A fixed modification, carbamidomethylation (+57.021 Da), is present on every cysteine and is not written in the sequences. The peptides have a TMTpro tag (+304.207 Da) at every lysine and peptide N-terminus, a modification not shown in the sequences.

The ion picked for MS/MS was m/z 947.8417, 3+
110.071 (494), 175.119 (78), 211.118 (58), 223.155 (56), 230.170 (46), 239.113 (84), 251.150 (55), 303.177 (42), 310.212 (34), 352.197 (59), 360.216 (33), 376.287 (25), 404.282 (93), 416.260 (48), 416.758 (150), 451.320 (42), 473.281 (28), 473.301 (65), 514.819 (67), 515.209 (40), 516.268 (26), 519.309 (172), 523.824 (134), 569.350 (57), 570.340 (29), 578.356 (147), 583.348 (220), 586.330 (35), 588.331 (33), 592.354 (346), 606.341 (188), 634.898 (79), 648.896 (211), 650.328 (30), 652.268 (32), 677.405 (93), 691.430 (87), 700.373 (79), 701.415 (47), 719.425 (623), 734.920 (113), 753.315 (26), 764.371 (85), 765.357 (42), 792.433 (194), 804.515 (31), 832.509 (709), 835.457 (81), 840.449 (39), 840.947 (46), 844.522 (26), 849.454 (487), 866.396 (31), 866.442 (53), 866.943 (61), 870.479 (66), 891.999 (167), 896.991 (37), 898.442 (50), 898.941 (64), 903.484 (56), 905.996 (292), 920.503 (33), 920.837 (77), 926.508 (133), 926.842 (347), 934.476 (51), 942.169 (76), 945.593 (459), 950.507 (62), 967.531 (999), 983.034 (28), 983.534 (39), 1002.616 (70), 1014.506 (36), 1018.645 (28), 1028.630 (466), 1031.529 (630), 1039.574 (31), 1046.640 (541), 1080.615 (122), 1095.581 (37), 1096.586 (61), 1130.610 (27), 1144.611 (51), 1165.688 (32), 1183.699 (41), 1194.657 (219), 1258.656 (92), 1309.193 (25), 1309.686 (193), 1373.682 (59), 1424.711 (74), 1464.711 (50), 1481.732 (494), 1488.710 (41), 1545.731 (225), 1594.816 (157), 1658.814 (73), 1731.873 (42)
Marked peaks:
- imm. H, 110.07
- y1+, 175.12
- internal TH-CO, 211.12
- internal HI-CO, 223.16
- internal TH, 239.11
- internal HI, 251.15
- y2+, 303.18
- internal LTH, 352.20
- a1+, 376.29
- b1+, 404.28
- y3+, 416.26
- y9++, 516.27
- b2+, 519.31
- b8-H2O++, 583.35
- y5-CH4SO+, 586.33
- b3-H2O+, 588.33
- b8++, 592.35
- b3+, 606.34
- b9++, 648.90
- y5+, 650.33
- b10++, 677.41
- a4+, 691.43
- y6-CH4SO+, 700.37
- b4-H2O+, 701.42
- b4+, 719.43
- b11++, 734.92
- y6+, 764.37
- b12++, 792.43
- a5+, 804.52
- b5+, 832.51
- b13-H2O++, 840.45
- b13-NH3++, 840.95
- b13++, 849.45
- y16-CH4SO++, 866.44
- y16-CH4SO++ iso1, 866.94
- y8-CH4SO+, 870.48
- b14-H2O++, 896.99
- y16++, 898.44
- y16++ iso1, 898.94
- b14++, 906.00
- p-CH4SO+++, 926.51
- p-CH4SO+++ iso1, 926.84
- y8+, 934.48
- p-NH3+++, 942.17
- b6+, 945.59
- y9-CH4SO+, 967.53
- b16++, 983.03
- b16++ iso1, 983.53
- y9-NH3+, 1014.51
- a7+, 1018.65
- b7-H2O+, 1028.63
- y9+, 1031.53
- b17++, 1039.57
- b7+, 1046.64
- y10-CH4SO+, 1080.62
- y10+, 1144.61
- b8-H2O+, 1165.69
- b8+, 1183.70
- y11-CH4SO+, 1194.66
- y11+, 1258.66
- y12-CH4SO+, 1309.69
- y12+, 1373.68
- y13-CH4SO+, 1424.71
- y14-CH4SO+, 1481.73
- y13+, 1488.71
- y14+, 1545.73
- y15-CH4SO+, 1594.82
- y15+, 1658.81
- y16-CH4SO+, 1731.87
Best hit: VDSILLTHIGDDNLPGINSM[Oxidation]LQR (99%)
Elemental formula: C116[13C]7H206N32[15N]2O40S
Precursor mass error: +0.2 ppm
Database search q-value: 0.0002
Observed mass: 2840.503 Da
Order not fixed by the main ion series: S19-M20

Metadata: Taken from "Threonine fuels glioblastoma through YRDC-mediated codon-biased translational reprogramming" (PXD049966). The sample analysed here came from Homo sapiens. Recorded for this sample: strain: GSC456; material: glioblastoma stem cells; health: glioblastoma; fraction: 04. Peptides were generated by digestion with trypsin. Instrument and fragmentation method: Orbitrap Fusion Lumos, HCD.